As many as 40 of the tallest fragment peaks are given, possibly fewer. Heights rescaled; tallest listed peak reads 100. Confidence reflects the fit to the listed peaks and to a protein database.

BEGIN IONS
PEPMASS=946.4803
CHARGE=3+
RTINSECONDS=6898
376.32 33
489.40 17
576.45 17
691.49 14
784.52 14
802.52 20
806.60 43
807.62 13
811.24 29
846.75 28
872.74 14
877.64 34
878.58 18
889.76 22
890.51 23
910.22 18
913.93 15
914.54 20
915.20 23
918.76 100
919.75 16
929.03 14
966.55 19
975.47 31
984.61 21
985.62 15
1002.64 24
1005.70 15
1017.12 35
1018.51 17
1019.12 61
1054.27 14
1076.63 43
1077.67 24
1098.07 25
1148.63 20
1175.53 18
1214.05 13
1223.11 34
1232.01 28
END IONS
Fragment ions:
m/z 376.32: y_1
m/z 489.40: y_2
m/z 576.45: y_3
m/z 691.49: y_4
m/z 806.60: y_5
m/z 877.64: y_6
m/z 1005.70: y_7
m/z 1076.63: y_8
m/z 811.24: y_13++
m/z 846.75: y_14++
m/z 918.76: y_16++
m/z 975.47: y_17++
m/z 1018.51: y_18++
m/z 1054.27: y_19++
m/z 802.52: b_8
m/z 1002.64: b_10
m/z 1232.01: b_25++
m/z 784.52: b_8-H2O
m/z 984.61: b_10-H2O
m/z 1175.53: y_9 or b_24++
m/z 807.62: y_5 iso1
m/z 878.58: y_6 iso1
m/z 1077.67: y_8 iso1
ID: IQTSLTSASLGSADENSVAQADDSLK[TMT6plex]
Estimated probability: 0.99
Runners-up: none
Molecular formula: C114[13C]4H198N31[15N]O48; Calculated monoisotopic mass: 2836.4141 Da; Mass error: +1.8 ppm; Backbone bonds with an ion: 14 of 25; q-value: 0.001; From protein: Tuberin (TSC2, P49815); Observed mass: 2836.419 Da; Order not fixed by the main ion series: I1-S7, G11-S12, D14-V18

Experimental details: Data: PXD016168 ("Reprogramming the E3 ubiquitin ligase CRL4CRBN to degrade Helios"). The sample is from Homo sapiens. Sample details: run type: fraction series; strain: Jurkat; material: cells; health: T-cell acute lymphoblastic leukemia cell line; time: 4 hours; tmt channels: vehicle (DMSO) x3, ALV1 1 µM, ALV2 1 µM; fraction: 20. Proteins were proteolysed with trypsin. Data were collected with CID fragmentation on Orbitrap Fusion Lumos. Low-resolution MS/MS; allow 0.5 m/z on fragment masses.